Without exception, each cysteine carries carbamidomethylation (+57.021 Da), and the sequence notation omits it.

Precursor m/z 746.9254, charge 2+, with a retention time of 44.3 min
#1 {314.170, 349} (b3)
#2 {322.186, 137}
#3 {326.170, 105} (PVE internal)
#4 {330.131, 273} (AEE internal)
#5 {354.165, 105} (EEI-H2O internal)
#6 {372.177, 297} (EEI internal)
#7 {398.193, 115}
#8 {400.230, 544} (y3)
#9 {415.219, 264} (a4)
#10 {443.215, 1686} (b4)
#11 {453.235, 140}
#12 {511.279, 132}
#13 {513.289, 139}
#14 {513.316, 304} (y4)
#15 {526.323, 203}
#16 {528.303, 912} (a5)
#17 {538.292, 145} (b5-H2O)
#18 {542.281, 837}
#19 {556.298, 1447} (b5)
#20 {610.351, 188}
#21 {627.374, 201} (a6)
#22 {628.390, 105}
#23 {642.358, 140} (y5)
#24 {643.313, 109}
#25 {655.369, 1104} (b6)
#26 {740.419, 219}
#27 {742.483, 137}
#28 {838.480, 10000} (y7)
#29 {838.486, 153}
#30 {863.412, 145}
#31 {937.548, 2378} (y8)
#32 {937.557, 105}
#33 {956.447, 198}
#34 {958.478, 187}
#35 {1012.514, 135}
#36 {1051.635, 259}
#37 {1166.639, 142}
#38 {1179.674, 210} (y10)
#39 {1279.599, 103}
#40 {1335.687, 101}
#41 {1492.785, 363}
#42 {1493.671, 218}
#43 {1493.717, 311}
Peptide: LAEEIVPVEIPQR
Reliability: very high
Runners-up: n/a
PTMs: none
Intensity explained: 81%
Taxon: Chryseobacterium nematophagum
Precursor neutral mass: 1491.836 Da

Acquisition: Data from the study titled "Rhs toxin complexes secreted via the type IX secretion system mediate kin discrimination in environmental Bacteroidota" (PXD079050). Taxonomy: Chryseobacterium nematophagum. Sample conditions: material: culture supernatant (secreted proteins); time: overnight culture; extract: TCA precipitation. Enzyme used for proteolysis: trypsin. Measured on timsTOF HT.